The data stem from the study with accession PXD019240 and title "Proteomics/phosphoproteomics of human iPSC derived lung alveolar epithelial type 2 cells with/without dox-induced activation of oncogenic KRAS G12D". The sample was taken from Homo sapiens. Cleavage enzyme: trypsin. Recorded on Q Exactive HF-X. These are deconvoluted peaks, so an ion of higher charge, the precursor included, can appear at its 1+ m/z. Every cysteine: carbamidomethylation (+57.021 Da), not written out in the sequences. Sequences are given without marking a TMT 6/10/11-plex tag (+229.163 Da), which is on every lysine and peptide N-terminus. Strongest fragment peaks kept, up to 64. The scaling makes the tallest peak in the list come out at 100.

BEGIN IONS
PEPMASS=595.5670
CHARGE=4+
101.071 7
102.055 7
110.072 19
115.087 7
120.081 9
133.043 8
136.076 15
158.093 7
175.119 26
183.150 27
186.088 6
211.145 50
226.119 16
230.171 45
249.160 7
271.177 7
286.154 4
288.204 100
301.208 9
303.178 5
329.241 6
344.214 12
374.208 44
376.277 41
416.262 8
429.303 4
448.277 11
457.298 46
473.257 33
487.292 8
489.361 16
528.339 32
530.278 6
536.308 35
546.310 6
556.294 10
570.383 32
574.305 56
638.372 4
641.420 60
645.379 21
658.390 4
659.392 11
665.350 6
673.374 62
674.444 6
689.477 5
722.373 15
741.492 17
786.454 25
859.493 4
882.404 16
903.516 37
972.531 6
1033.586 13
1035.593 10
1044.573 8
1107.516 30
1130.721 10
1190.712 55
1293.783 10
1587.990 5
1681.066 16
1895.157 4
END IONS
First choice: AGDTVIPLYIPQCGECK, 99%
Error: +0.4 ppm
Peaks accounted for: 101.071 imm. Q, 102.055 imm. E, 133.043 imm. C(cam), 136.076 imm. Y, 230.171 whole tag, 301.208 b(1), 374.208 internal PLY, 376.277 y(1), 473.257 b(3), 487.292 internal IPLY, 536.308 y(2), 546.310 a(4), 556.294 b(4)-H2O, 574.305 b(4), 645.379 a(5), 665.350 y(3), 673.374 b(5), 722.373 y(4), 786.454 b(6), 882.404 y(5), 1107.516 y(7)